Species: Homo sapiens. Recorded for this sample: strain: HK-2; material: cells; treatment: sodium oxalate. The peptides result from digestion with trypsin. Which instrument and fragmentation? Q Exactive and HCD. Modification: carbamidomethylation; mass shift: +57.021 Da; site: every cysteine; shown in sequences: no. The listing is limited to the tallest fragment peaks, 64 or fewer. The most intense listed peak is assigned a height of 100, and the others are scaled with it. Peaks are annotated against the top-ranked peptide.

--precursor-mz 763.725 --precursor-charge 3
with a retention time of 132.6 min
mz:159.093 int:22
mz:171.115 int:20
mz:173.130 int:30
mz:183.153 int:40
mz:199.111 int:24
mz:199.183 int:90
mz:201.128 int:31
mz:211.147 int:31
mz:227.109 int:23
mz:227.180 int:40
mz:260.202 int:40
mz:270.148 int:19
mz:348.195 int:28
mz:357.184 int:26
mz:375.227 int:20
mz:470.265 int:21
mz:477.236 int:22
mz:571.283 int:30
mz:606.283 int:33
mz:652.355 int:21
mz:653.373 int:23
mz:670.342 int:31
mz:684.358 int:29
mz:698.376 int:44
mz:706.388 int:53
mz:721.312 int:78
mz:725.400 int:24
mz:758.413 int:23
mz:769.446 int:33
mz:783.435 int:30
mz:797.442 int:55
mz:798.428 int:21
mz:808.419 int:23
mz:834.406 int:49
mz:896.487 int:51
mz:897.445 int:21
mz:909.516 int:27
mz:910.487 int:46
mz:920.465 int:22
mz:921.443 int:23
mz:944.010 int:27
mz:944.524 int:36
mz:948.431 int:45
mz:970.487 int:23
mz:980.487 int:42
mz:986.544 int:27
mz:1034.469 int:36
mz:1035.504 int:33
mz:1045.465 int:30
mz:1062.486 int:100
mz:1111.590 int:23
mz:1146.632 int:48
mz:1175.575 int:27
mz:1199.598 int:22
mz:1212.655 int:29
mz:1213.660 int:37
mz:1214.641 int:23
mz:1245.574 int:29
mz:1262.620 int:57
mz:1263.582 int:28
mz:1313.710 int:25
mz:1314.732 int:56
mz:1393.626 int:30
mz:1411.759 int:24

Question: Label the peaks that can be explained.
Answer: 199.183 a(2), 227.180 b(2), 348.195 y(3), 357.184 LGAD internal, 470.265 b(5), 477.236 y(4), 606.283 y(5), 698.376 b(7), 721.312 y(6), 797.442 b(8), 834.406 y(7), 948.431 y(8), 1045.465 y(9)-NH3, 1062.486 y(9), 1175.575 y(10), 1245.574 y(11)-NH3, 1262.620 y(11), 1393.626 y(12)

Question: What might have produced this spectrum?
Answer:
* ILGADLDVVMSLNNLDEESNK: 0.99

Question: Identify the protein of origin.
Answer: NADPH--cytochrome P450 reductase (POR, P16435), residues 337 to 357.